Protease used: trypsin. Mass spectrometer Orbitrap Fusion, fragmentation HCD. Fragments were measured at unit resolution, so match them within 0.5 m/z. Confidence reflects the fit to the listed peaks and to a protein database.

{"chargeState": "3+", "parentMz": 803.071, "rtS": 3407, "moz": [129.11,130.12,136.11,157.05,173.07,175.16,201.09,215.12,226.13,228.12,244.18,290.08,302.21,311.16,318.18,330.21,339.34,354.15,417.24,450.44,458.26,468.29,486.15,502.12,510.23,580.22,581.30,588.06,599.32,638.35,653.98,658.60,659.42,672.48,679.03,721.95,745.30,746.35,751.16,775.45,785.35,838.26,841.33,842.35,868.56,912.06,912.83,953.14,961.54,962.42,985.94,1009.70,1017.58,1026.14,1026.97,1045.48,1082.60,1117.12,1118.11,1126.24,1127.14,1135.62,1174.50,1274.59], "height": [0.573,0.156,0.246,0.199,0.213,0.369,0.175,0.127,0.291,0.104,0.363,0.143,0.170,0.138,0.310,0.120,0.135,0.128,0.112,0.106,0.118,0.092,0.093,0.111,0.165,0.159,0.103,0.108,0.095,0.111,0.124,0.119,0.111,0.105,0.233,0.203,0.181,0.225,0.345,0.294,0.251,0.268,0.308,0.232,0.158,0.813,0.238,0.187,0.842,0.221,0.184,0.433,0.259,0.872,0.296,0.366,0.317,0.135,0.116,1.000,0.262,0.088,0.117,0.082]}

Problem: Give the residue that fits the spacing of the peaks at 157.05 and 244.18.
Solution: The match is serine (S): gap 87.13, residue mass 87.03.

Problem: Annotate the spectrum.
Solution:
175.16	y1+ +R
290.08	y2+ +D
510.23	y4+ +GY
638.35	y5+ +K
838.26	y7+ +AE
868.56	y14++
912.06	y15++ +S
961.54	y16++ +V
1026.14	y17++ +E
1082.60	y18++ +L
1126.24	y19++ +S
751.16	y19+++
157.05	b2+ +GV
244.18	b3+ +S
486.15	b5+ +LE
672.48	b7+ +VS
785.35	b14++
226.13	b3-H2O+
468.29	b5-H2O+
129.11	a2+
458.26	a5+
745.30	b20+++ or y19-H2O+++
1117.12	b20++ or y19-H2O++
136.11	imm(Y)

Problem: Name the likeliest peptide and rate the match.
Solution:
- GVSLEVSQEARNWLAEKGYDR | near certain

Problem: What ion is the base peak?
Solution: Peak m/z 1126.24 -> y19++: the last 19 residues (SLEVSQEARNWLAEKGYDR), charge 2+.

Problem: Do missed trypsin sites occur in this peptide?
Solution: Missed sites: 2, after R11 and K17.

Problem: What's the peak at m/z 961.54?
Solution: The peak at m/z 961.54 is assigned to y16++, which represents the last 16 residues (VSQEARNWLAEKGYDR), charge 2+.

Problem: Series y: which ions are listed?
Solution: y1, y2, y4, y5, y7, y14, y15, y16, y17, y18 and y19.